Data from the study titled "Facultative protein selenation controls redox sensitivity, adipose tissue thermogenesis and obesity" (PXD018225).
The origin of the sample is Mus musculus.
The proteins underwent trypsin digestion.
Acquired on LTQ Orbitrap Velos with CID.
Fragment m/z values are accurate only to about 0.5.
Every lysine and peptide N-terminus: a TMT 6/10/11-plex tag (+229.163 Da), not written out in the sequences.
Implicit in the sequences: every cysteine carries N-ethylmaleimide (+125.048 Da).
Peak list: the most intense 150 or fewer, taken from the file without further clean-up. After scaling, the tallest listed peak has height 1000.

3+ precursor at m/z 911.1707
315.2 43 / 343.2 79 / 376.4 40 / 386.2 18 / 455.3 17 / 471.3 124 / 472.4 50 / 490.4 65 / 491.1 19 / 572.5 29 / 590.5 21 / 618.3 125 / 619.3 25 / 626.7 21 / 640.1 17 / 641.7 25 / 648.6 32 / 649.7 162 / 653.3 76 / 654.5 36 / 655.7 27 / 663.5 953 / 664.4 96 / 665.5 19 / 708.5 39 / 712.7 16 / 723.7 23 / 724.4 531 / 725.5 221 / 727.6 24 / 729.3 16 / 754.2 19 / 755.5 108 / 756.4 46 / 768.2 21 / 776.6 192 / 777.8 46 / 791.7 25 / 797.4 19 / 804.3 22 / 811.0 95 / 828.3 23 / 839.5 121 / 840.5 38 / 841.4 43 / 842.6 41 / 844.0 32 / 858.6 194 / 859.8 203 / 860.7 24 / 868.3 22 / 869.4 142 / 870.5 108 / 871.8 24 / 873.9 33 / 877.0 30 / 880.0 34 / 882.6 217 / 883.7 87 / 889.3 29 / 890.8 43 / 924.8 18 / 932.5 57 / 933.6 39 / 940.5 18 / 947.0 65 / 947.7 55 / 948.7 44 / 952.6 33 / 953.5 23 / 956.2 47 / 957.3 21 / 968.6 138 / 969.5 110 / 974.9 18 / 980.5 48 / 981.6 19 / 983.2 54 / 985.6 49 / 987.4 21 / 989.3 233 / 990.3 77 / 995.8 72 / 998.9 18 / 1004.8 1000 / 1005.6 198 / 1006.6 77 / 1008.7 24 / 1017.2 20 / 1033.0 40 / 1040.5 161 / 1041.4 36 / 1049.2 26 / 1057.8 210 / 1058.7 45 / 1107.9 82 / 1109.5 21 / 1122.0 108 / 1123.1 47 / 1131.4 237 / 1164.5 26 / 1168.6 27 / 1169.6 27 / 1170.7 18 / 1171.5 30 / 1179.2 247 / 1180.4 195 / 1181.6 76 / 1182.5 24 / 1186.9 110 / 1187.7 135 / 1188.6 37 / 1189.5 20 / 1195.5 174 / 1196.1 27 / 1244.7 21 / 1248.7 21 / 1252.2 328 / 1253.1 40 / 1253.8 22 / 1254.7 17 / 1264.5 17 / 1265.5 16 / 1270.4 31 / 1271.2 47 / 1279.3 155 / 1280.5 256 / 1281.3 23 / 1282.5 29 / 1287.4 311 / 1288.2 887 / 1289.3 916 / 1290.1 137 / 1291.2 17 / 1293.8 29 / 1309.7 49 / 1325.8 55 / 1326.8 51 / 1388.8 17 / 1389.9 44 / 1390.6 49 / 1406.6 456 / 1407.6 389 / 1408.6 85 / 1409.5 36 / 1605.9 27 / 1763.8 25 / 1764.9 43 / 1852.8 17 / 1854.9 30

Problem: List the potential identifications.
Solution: LQFHNVKPECLDAYNK
ID confidence: 99%

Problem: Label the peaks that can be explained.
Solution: 1004.8 [b(12) 2+], 663.5 [b(7) 2+], 724.4 [y(4)], 1406.6 [y(9)], 1407.6 [y(9) iso1], 1131.4 [y(14) 2+], 989.3 [y(12) 2+], 725.5 [y(4) iso1], 882.6 [y(10) 2+], 1057.8 [y(13) 2+], 1180.4 [y(7)], 776.6 [b(9) 2+], 1195.5 [y(15) 2+], 1040.5 [b(13) 2+], 869.4 [b(5)], 968.6 [b(6)], 618.3 [b(3)], 471.3 [b(2)], 839.5 [y(5)], 755.5 [b(4)], 1122.0 [b(14) 2+ or y(14)-H2O 2+], 343.2 [b(1)], 1181.6 [y(7) iso1], 653.3 [y(3)], 490.4 [y(2)], 947.0 [b(11) 2+], 1325.8 [b(7)], 1326.8 [b(7) iso1], 472.4 [b(2) iso1], 1309.7 [y(8)], 756.4 [b(4) iso1], 315.2 [a(1)], 840.5 [y(5) iso1], 654.5 [y(3) iso1], 952.6 [y(6)], 619.3 [b(3) iso1], 1763.8 [y(10)], 953.5 [y(6) iso1]

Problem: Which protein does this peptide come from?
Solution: Protein NipSnap homolog 2 (Nipsnap2, O55126), residues 71 to 86.

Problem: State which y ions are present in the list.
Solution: y2, y3, y4, y5, y6, y7, y8, y9, y10, y12, y13, y14 and y15.